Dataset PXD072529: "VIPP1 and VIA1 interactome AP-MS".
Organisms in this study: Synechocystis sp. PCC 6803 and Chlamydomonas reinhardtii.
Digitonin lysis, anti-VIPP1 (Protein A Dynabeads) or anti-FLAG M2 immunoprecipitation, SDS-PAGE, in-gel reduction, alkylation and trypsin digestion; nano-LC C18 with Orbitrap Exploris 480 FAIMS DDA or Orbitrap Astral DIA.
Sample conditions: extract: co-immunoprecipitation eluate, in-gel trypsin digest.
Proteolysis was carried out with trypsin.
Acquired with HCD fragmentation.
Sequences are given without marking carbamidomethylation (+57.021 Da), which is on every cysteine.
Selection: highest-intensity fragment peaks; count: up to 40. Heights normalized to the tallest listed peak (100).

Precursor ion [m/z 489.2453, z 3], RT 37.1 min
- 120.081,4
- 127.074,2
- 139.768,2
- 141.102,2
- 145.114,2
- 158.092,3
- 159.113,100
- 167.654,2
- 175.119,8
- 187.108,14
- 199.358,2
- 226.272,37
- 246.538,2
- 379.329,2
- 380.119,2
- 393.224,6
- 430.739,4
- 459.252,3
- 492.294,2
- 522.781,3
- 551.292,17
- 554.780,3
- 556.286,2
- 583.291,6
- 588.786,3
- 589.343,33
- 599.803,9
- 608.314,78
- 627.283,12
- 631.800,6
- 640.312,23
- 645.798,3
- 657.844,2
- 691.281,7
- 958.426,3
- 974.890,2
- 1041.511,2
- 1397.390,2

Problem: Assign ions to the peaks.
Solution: 175.119: y1 +R, 393.224: y3 +AF, 492.294: y4 +V, 589.343: y5 +P, 430.739: y7 2+ +RD, 554.780: y9 2+ +TM[Oxidation], 583.291: y10 2+ +G, 640.312: y11 2+ +N, 187.108: b2 +SV, 158.092: y1-NH3, 522.781: y9-CH4SO 2+, 551.292: y10-CH4SO 2+, 608.314: y11-CH4SO 2+, 631.800: y11-NH3 2+, 159.113: a2, 120.081: Imm-F

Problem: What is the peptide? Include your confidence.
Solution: SVNGTM[Oxidation]RDPVAFR, 0.99

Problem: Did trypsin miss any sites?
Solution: 1, after R7.

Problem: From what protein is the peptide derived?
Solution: glutamate--tRNA ligase (CHLRE_11g467547v5, A8JF35, Chlamydomonas reinhardtii), residues 382 to 394.

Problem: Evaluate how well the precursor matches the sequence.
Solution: The calculated m/z is 489.2454, so the error is -0.2 ppm.

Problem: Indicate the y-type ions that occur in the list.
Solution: y1, y3, y4, y5, y7, y9, y10 and y11.